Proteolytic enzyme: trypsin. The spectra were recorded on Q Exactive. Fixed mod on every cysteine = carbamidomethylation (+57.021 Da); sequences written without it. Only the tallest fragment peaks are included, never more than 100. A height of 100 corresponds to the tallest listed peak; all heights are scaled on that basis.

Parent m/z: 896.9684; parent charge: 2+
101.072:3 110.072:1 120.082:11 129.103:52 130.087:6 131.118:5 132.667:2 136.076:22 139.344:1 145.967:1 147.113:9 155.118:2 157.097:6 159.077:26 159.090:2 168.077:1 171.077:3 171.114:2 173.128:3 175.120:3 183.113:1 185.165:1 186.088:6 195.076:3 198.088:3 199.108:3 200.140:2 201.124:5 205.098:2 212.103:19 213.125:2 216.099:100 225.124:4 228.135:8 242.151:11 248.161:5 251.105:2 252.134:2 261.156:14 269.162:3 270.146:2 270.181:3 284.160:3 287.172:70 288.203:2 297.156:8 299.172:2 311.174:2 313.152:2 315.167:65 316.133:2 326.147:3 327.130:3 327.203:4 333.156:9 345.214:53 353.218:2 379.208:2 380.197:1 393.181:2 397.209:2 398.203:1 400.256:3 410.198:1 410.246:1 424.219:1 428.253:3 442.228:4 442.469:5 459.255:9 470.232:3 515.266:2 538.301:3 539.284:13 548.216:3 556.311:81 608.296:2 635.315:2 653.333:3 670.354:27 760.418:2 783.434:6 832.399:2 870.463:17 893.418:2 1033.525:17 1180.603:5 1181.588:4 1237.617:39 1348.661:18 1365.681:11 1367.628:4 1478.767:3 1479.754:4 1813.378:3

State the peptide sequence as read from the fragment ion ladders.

A neutral mass of 1791.922 Da follows from the precursor at m/z 896.9684 with charge 2+.

Starting from water plus a proton (19.018), the y series reads from the C-terminus:
y1 147.113: +128.095 = K
y2 248.161: +101.048 = T
y3 345.214: +97.053 = P
y4 459.255: +114.041 = N
y6 670.354: +211.099 = a gap that could be N + P
y7 783.434: +113.080 = L/I
y8 870.463: +87.029 = S
y9 1033.525: +163.062 = Y
y10 1180.603: +147.078 = F
y12 1365.681: +185.078 = a gap that could be A + N, or G + Q
y13 1478.767: +113.086 = L/I
Delta mass, final y ion to intact peptide (MH+): 314.16 = a gap that could be K + W

Beginning at a proton (1.007), read the b ions from the N-terminus:
b2 159.077: +158.070 = a gap that could be A + S, or G + T
b3 216.099: +57.022 = G
b4 315.167: +99.068 = V
b5 428.253: +113.086 = L/I
b6 556.311: +128.058 = Q
b? 1237.617: +681.306 = a stretch that the mass alone does not identify

b 556.311 plus y 1180.603 differs from the neutral mass plus two protons by 57.02 = G
b 1237.617 plus y 670.354 differs from the neutral mass plus two protons by 114.03 = N
b 1237.617 plus y 459.255 differs from the neutral mass plus two protons by 97.06 = P

Sequence with mass gaps: [158.070 Da]GVLQGFYSLNPNPTK. Each L may be isoleucine.

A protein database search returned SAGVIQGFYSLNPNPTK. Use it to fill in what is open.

SA weighs 158.069, for the gap of 158.070.
Its calculated mass is 1791.916 Da, and the precursor gives 1791.922.

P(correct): 0.99
Identified fragments: y1 (147.113), y2 (248.161), y3 (345.214), y4 (459.255), y6 (670.354), y7 (783.434), y8 (870.463), y9 (1033.525), y10 (1180.603), y12 (1365.681), y13 (1478.767), b2 (159.077), b3 (216.099), b4 (315.167), b5 (428.253), b6 (556.311), b12 (1237.617), y1-H2O (129.103), y1-NH3 (130.087), y3-H2O (327.203), y4-NH3 (442.228), y6-NH3 (653.333), y12-NH3 (1348.661), b3-H2O (198.088), b4-H2O (297.156), b6-H2O (538.301), b6-NH3 (539.284), a4 (287.172), a5 (400.256), GV internal (157.097), PT-CO internal (171.114), SL-CO internal (173.128), SL-H2O internal (183.113), QG internal (186.088), PT internal (199.108), LN-CO internal (200.140), SL internal (201.124), GF internal (205.098), NP internal (212.103), LN internal (228.135), IQ internal (242.151), YS internal (251.105), GVI internal (270.181), IQG internal (299.172), NPT internal (313.152), NPN internal (326.147), QGF internal (333.156), Q immonium (101.072), F immonium (120.082), Y immonium (136.076)